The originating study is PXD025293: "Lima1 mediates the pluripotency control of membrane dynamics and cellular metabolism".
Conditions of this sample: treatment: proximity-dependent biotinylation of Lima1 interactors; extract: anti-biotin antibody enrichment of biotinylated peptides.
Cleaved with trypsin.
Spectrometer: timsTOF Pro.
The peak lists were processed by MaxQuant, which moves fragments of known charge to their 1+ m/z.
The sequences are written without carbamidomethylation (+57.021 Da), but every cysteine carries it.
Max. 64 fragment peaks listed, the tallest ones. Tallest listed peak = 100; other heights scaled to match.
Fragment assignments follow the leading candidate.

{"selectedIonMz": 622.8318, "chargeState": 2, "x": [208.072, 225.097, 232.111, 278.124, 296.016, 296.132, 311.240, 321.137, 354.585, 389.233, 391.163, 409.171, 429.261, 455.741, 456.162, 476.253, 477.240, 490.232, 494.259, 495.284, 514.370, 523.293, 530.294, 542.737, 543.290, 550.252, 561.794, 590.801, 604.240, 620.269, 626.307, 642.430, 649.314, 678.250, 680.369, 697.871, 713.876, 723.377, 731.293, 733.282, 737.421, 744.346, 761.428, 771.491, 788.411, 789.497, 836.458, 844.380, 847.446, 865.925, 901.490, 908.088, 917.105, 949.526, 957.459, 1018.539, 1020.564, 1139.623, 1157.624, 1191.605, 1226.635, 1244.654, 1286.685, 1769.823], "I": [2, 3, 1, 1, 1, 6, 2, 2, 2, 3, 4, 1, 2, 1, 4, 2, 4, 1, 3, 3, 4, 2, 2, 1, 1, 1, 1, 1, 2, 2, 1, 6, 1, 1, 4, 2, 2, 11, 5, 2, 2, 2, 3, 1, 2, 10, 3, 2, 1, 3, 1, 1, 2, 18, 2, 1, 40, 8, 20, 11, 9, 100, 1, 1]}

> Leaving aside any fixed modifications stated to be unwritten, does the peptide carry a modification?
The answer is no.

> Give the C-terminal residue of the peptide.
Arginine (R)

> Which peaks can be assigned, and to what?
514.370 [y4], 642.430 [y5 +Q], 789.497 [y6 +F], 949.526 [y7 +C], 1020.564 [y8 +A], 1157.624 [y9 +H], 225.097 [b2 +SH], 296.132 [b3 +A], 456.162 [b4 +C], 731.293 [b6 +FQ], 844.380 [b7 +I], 957.459 [b8 +L], 278.124 [b3-H2O], 1244.654 [prec]

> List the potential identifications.
1. SHACFQILLR (firm, 99%)

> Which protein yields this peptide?
Kinesin-like protein KIF2C (Kif2c, Q922S8), residues 466 to 475.

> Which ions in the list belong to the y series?
y4, y5, y6, y7, y8 and y9.